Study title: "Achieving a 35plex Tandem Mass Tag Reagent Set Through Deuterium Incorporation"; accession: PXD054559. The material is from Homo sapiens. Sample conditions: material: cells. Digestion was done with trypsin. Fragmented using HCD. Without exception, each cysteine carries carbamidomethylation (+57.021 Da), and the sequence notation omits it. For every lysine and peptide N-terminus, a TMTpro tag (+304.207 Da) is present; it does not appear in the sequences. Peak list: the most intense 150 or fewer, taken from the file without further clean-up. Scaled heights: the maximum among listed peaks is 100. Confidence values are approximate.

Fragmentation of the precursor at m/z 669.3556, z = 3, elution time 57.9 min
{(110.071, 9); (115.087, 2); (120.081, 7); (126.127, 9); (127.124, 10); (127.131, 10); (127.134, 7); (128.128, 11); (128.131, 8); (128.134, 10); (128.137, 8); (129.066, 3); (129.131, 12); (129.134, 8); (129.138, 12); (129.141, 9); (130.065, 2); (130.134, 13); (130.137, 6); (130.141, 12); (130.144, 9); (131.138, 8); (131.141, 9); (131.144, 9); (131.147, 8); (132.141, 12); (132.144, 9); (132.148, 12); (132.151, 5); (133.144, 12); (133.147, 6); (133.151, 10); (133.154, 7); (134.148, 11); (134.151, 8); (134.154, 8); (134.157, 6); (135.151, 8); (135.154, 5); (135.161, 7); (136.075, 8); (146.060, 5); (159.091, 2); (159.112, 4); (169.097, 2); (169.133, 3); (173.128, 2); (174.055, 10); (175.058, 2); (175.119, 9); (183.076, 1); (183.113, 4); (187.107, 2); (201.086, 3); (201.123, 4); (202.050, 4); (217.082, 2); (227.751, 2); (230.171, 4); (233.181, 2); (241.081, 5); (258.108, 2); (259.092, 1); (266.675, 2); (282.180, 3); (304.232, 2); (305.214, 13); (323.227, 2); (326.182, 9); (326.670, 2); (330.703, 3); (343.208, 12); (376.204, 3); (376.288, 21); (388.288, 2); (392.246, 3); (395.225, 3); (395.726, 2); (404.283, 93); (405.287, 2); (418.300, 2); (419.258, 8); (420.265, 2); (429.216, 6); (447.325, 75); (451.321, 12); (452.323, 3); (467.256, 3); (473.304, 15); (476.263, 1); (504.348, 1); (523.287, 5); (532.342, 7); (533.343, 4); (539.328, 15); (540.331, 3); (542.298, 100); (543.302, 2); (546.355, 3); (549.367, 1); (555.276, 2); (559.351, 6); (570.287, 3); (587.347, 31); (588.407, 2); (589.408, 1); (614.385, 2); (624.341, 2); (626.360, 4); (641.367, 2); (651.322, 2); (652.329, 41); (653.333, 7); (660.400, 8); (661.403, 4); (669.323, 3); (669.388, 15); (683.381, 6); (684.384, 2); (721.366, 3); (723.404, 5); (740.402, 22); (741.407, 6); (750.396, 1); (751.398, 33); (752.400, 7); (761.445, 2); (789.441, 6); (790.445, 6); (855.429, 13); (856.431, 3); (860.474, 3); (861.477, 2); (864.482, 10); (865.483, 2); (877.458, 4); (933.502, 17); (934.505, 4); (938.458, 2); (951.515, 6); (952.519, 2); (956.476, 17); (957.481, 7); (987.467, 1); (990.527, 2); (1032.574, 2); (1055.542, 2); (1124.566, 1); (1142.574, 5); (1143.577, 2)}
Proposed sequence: SMEVLSVTDGGSPVPAR (99%)
Theoretical neutral mass: 2005.0475 Da
Error: -1.3 ppm
Intensity explained: 51%
Cleavages seen: 14 of 16
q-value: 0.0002
Protein match: Serine/threonine-protein kinase BRSK2 (BRSK2, Q8IWQ3)
Measured neutral mass: 2005.045 Da
Assignments: 126.127 -> tag reporter; 127.124 -> tag reporter; 127.131 -> tag reporter; 127.134 -> tag reporter; 128.128 -> tag reporter; 128.131 -> tag reporter; 128.134 -> tag reporter; 128.137 -> tag reporter; 129.131 -> tag reporter; 129.134 -> tag reporter; 129.138 -> tag reporter; 129.141 -> tag reporter; 130.134 -> tag reporter; 130.137 -> tag reporter; 130.141 -> tag reporter; 130.144 -> tag reporter; 131.138 -> tag reporter; 131.141 -> tag reporter; 131.144 -> tag reporter; 131.147 -> tag reporter; 132.141 -> tag reporter; 132.144 -> tag reporter; 132.148 -> tag reporter; 132.151 -> tag reporter; 133.144 -> tag reporter; 133.147 -> tag reporter; 133.151 -> tag reporter; 133.154 -> tag reporter; 134.148 -> tag reporter; 134.151 -> tag reporter; 134.154 -> tag reporter; 134.157 -> tag reporter; 135.151 -> tag reporter; 135.154 -> tag reporter; 135.161 -> tag reporter; 175.119 -> y1; 305.214 -> cleaved tag; 326.182 -> y3-NH3; 343.208 -> y3; 392.246 -> b1; 523.287 -> b2; 539.328 -> y5; 540.331 -> y5 isotope; 626.360 -> y6; 652.329 -> b3; 653.333 -> b3 isotope; 683.381 -> y7; 684.384 -> y7 isotope; 723.404 -> a4; 740.402 -> y8; 741.407 -> y8 isotope; 751.398 -> b4; 752.400 -> b4 isotope; 855.429 -> y9; 856.431 -> y9 isotope; 864.482 -> b5; 865.483 -> b5 isotope; 933.502 -> b6-H2O; 934.505 -> b6-H2O isotope; 938.458 -> y10-H2O; 951.515 -> b6; 952.519 -> b6 isotope; 956.476 -> y10; 957.481 -> y10 isotope; 1032.574 -> b7-H2O; 1055.542 -> y11; 1124.566 -> y12-H2O; 1142.574 -> y12; 1143.577 -> y12 isotope